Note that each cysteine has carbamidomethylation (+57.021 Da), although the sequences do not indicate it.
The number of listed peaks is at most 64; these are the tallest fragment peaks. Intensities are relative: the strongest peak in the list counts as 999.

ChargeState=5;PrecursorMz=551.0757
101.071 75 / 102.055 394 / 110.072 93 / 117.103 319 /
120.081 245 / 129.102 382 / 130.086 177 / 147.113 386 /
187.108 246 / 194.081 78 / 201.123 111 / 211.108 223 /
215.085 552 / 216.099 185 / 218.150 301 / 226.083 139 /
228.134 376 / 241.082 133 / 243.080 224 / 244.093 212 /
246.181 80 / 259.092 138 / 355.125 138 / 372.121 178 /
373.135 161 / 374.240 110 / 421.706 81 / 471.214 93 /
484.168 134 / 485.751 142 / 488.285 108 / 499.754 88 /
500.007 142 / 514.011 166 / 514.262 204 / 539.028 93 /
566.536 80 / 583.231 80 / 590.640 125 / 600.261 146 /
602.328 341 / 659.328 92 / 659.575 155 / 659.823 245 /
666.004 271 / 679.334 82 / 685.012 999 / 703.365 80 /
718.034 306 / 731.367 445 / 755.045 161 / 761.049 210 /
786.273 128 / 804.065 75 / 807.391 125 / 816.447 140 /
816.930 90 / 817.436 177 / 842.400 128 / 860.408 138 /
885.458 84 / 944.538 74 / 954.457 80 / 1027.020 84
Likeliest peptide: VQNEEVGPEHDSQETKKLEEGAAVK (confidence 99%)
Chemical formula: C115H187N33O45
Calculated monoisotopic mass: 2750.3359 Da
Precursor mass error: +2.3 ppm
Explained intensity: 44%
Bond coverage: 13 of 24
From protein: CapZ-interacting protein (RCSD1, Q6JBY9)
Measured neutral mass: 2750.342 Da
What each peak is:
- 685.012: y19+++
- 102.055: imm. E
- 147.113: y1
- 129.102: y1-H2O
- 228.134: b2
- 718.034: y20+++
- 666.004: y18+++
- 211.108: b2-NH3
- 761.049: y21+++
- 130.086: y1-NH3
- 373.135: int NEE
- 600.261: b5
- 816.447: y8
- 355.125: int NEE-H2O
- 590.640: y16+++
- 110.072: imm. H
- 816.930: y15++
- 1027.020: y19++
- 885.458: y16++
- 246.181: y2
- 583.231: b5-NH3
- 703.365: y7
- 804.065: y22+++
- 101.071: imm. Q
- 944.538: y9

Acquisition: The biological source of the sample is Homo sapiens. Recorded for this sample: extract: whole proteome; method: triplex SILAC (light/medium/heavy), basic reversed-phase fractionation, Q Exactive; silac mix: light DMSO, medium lenalidomide 1 uM, heavy lenalidomide 10 uM; fraction: 06. The protein sample was treated with trypsin for digestion. Precursors were fragmented using HCD.